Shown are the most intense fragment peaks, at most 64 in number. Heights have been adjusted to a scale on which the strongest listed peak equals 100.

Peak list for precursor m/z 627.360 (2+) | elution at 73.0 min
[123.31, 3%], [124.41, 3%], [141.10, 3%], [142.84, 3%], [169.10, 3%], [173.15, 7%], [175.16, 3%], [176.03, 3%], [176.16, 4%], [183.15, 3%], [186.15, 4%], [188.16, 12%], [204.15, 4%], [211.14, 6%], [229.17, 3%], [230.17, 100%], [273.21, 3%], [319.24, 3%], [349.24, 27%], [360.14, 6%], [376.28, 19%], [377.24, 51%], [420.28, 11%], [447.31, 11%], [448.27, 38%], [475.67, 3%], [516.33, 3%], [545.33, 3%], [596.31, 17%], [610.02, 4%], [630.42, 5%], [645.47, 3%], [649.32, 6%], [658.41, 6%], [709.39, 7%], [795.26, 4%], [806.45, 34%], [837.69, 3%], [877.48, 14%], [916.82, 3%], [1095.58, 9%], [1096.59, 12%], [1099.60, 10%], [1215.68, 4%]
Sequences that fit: {"(tmt)-FAPLC(mmts)AK(tmt)": 0.99}
Theoretical neutral mass: 1252.7078 Da | Cleavages seen: 6 of 6 | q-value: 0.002 | Source protein: LIM domain binding 3 (LDB3, A0A5F9D453) | Taxon: Oryctolagus cuniculus | Measured neutral mass: 1252.705 Da | Peptide ends: one end was not made by the enzyme | Order not fixed by the main ion series: none
Explained peaks: internal AP-CO at 141.10, internal AP at 169.10, internal PL-CO at 183.15, internal PL at 211.14, whole tag at 230.17, a1 at 349.24, internal PLC(mmts) at 360.14, y1 at 376.28, b1 at 377.24, a2 at 420.28, y2 at 447.31, b2 at 448.27, b3 at 545.33, y3 at 596.31, a4 at 630.42, b4 at 658.41, y4 at 709.39, y5 at 806.45, y6 at 877.48

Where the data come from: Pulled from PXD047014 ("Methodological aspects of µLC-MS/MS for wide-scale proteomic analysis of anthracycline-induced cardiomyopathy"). organism=Oryctolagus cuniculus. The study tests whether microflow LC-MS/MS can replace nanoflow LC-MS/MS for deep TMT-based proteomics, applied to rabbit left ventricular myocardium from severe daunorubicin-induced cardiomyopathy. Three daunorubicin-treated and three saline control rabbits were TMT-labelled, pooled, and analysed after 1D or 2D (high-pH fractionation) separation. Recorded for this sample: strain: New Zealand White; material: left ventricular myocardium; tmt channels: daunorubicin-treated and saline control, 3 animals each. enzyme=trypsin. Fragmentation by HCD; spectra measured on Q Exactive.